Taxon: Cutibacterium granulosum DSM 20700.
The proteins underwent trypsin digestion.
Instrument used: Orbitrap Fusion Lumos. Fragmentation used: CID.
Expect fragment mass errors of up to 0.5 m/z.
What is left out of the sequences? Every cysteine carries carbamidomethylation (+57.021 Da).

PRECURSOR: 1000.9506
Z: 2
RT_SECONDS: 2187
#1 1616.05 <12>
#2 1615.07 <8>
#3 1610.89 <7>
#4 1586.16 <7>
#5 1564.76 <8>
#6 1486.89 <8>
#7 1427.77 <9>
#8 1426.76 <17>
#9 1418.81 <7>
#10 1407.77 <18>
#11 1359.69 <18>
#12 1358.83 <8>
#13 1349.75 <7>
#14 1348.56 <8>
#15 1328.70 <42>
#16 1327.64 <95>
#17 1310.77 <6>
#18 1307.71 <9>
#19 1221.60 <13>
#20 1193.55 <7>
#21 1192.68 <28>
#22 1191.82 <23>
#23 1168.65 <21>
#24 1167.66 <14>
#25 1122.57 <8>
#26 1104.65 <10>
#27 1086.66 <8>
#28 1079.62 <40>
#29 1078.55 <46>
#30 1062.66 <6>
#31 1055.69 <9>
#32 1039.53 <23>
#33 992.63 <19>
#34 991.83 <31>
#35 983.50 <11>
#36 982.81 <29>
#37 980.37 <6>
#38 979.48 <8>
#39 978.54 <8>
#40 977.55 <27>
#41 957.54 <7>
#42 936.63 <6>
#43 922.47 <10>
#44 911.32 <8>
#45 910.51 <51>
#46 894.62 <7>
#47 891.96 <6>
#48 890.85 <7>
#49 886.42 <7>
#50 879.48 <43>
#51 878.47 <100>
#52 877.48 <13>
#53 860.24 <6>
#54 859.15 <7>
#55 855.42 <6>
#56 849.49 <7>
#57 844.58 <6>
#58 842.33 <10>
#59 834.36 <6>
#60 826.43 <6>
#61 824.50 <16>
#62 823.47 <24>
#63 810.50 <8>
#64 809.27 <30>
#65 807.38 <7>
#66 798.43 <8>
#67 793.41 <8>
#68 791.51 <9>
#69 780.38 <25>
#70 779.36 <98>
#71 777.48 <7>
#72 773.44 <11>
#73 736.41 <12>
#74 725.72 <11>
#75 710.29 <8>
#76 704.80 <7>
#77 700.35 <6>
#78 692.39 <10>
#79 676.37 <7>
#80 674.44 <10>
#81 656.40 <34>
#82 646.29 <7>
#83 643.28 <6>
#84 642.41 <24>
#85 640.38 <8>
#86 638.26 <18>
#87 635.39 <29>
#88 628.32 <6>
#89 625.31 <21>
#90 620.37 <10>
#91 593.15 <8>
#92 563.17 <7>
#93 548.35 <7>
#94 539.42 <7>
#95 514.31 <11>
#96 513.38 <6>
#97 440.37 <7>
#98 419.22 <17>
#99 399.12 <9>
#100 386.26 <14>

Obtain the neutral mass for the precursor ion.
1999.887 Da = 2 × (m/z − 1.00728).

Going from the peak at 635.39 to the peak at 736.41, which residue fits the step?
Observed difference: 101.02. Matching residue: threonine (T). Residue mass: 101.05.

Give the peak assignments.
* 419.22 = y3
* 548.35 = y4
* 635.39 = y5
* 656.40 = b7-H2O
* 674.44 = b7
* 736.41 = y6
* 823.47 = y7
* 824.50 = y7 M+1
* 834.36 = b8
* 910.51 = y8
* 911.32 = y8 M+1
* 991.83 = precursor-H2O++
* 1039.53 = y9
* 1167.66 = y10
* 1327.64 = y11
* 1328.70 = y11 M+1
* 1348.56 = b13-H2O
* 1426.76 = y12
* 1427.77 = y12 M+1
* 1564.76 = b15-H2O

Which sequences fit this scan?
TTVDGTVCQESSTSEMIR (prob. 0.99)

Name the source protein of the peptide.
2-hydroxyhepta-2,4-diene-1,7-dioate isomerase (H641_02419, U1GI36), residues 214 to 231.